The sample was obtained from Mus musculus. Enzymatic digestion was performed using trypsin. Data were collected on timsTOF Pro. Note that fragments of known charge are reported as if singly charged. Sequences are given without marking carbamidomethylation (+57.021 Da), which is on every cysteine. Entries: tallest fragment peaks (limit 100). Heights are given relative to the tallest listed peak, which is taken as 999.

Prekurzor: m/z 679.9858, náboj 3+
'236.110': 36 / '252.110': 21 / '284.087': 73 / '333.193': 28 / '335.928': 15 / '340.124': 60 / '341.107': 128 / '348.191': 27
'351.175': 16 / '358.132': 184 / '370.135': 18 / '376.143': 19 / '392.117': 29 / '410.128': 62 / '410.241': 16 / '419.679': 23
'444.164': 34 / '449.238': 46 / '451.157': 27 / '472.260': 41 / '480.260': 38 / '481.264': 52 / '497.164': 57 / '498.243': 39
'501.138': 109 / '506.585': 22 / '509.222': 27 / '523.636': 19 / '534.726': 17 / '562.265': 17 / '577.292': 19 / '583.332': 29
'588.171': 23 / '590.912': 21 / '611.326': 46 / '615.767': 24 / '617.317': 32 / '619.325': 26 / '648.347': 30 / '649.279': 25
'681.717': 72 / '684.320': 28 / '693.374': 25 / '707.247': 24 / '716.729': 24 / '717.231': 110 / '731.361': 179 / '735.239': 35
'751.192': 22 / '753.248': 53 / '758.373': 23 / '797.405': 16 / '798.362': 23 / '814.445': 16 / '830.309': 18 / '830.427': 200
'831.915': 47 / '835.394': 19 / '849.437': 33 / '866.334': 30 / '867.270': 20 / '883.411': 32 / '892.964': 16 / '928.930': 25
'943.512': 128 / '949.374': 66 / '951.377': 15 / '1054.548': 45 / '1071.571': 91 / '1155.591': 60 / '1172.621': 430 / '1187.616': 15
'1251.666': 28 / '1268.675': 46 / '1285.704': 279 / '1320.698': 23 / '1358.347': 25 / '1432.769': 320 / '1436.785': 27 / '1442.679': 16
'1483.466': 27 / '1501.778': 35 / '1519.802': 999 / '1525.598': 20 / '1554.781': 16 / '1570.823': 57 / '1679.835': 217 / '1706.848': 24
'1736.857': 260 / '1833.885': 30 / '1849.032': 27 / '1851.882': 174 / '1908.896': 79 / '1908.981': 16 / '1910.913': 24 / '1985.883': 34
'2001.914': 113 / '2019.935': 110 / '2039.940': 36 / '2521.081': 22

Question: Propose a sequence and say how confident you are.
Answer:
  EGDGCSFITQLVNHFWK: confident, 99%

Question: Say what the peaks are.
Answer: 1519.802 is y12, 1172.621 is y9, 1432.769 is y11, 1285.704 is y10, 1736.857 is y14, 1679.835 is y13, 830.427 is y6, 731.361 is y5, 1851.882 is y15, 341.107 is b4-H2O, 943.512 is y7, 501.138 is b5-H2O, 1071.571 is y8, 1908.896 is y16, 284.087 is b3-H2O, 949.374 is b9-H2O, 1155.591 is y9-NH3, 753.248 is b7, 449.238 is SFIT internal, 1268.675 is y10-NH3, 1054.548 is y8-NH3, 472.260 is y7^2, 498.243 is VNHF internal, 480.260 is y3, 735.239 is b7-H2O, 617.317 is y4, 866.334 is b8, 1833.885 is y15-H2O, 333.193 is y2, 348.191 is SFI internal, 588.171 is b6-H2O, 252.110 is NH internal, 351.175 is VNH internal

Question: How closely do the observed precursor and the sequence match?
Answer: m/z calculated: 679.9878. Resulting error: -2.9 ppm.

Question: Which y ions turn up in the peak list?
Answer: y2, y3, y4, y5, y6, y7, y8, y9, y10, y11, y12, y13, y14, y15 and y16.

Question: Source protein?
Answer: E3 ubiquitin-protein ligase UBR4 (Ubr4, A2AN08), residues 2612 to 2628.

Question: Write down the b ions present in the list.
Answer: b7 and b8.